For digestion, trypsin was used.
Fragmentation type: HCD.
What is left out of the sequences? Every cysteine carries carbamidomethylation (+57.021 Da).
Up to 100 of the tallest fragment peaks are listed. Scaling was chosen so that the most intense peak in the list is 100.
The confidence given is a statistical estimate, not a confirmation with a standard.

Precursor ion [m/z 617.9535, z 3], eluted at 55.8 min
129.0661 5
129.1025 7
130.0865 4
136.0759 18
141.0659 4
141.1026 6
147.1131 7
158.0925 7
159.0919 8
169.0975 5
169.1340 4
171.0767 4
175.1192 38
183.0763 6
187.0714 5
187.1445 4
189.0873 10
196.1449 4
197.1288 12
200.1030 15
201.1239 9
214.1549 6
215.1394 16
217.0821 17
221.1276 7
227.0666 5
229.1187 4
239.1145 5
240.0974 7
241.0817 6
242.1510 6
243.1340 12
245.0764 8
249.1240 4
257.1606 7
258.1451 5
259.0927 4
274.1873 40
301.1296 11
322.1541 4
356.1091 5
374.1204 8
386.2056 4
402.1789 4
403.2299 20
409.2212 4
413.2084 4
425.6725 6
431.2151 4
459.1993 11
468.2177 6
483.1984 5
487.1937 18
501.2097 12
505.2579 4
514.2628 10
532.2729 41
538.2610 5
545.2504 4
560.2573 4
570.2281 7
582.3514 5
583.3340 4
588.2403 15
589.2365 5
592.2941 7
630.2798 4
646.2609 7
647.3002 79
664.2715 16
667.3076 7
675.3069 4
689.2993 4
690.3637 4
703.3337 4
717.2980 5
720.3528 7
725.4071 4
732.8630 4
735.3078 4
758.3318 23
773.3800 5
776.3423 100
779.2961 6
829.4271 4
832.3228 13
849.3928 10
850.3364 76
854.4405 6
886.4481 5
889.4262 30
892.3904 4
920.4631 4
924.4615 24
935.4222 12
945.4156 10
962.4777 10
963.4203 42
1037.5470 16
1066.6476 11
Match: ADYHTFDILEDEEVR
Confidence: 0.99
Modified residues: none
Molecular formula: C81H118N20O30
Calculated monoisotopic mass: 1850.8323 Da
Explained intensity: 67%
Bond coverage: 12 of 14
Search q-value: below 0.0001
Neutral mass: 1850.839 Da
Assignments: 136.0759 = immonium Y; 158.0925 = y1-NH3; 175.1192 = y1; 187.0714 = b2; 201.1239 = DI-CO internal; 215.1394 = LE-CO internal; 221.1276 = TF-CO internal; 227.0666 = ED-H2O internal; 229.1187 = DI internal; 239.1145 = HT internal; 241.0817 = EE-H2O internal; 243.1340 = LE internal; 245.0764 = ED internal; 249.1240 = TF internal; 257.1606 = y2-NH3; 259.0927 = EE internal; 274.1873 = y2; 301.1296 = YH internal; 356.1091 = EDE-H2O internal; 374.1204 = EDE internal; 386.2056 = y3-NH3; 402.1789 = YHT internal; 403.2299 = y3; 425.6725 = b7++; 459.1993 = a4; 487.1937 = b4; 501.2097 = HTFD internal; 514.2628 = y4-H2O; 532.2729 = y4; 570.2281 = b5-H2O; 588.2403 = b5; 647.3002 = y5; 717.2980 = b6-H2O; 735.3078 = b6; 758.3318 = y6-H2O; 776.3423 = y6; 832.3228 = b7-H2O; 850.3364 = b7; 889.4262 = y7; 935.4222 = a8; 945.4156 = b8-H2O; 963.4203 = b8
Probably mixed in: SEITFNAQLEQSTEQK, charge 3, m/z 618.31; its peaks: 147.1131 = y1; 217.0821 = b2; 431.2151 = b4; 505.2579 = y4; 592.2941 = y5; 720.3528 = y6; 849.3928 = y7; 962.4777 = y8